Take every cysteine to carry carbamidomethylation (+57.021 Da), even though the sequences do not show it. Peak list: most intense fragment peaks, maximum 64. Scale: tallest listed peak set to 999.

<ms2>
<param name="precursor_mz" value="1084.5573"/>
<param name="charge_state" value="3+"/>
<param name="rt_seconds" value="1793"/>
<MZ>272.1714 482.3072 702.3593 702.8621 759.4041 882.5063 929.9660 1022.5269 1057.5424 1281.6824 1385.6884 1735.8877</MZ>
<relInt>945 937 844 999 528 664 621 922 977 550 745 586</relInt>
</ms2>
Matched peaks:
y2 272.1714
y4 482.3072
b13++ 702.3593
b13++ 13C 702.8621
y8 882.5063
y12 1281.6824
b26++ 1385.6884
y16 1735.8877
Proposed sequence: LAEEEKPGAVHLELPEDIAAEQTDALPIPR, probability 60%

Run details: Conditions of this sample: material: biological traces on historical clothing; extract: SDS-PAGE single band, trypsin digest. Protease used: trypsin. Tandem mass spectra were obtained on Orbitrap Astral.